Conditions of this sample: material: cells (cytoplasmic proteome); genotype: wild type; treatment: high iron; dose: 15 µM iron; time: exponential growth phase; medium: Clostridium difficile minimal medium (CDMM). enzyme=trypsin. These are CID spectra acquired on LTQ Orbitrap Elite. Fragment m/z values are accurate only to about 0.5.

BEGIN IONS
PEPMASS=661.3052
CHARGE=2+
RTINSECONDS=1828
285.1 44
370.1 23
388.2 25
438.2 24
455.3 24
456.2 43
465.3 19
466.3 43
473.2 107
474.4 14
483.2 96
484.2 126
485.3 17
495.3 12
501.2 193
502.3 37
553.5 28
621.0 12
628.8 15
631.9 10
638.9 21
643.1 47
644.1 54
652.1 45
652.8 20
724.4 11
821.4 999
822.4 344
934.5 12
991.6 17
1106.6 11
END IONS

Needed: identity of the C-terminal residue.
K, that is, lysine.

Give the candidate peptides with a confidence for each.
  SENGIPNDYNAK [0.99]

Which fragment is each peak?
- b(4)-18, 370.1
- b(4), 388.2
- a(5), 473.2
- b(5)-18, 483.2
- b(5)-17, 484.2
- b(5)-17 iso1, 485.3
- y(4), 495.3
- b(5), 501.2
- b(5) iso1, 502.3
- y(10)^2, 553.5
- y(7), 821.4
- y(7) iso1, 822.4

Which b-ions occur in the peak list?
b4 and b5.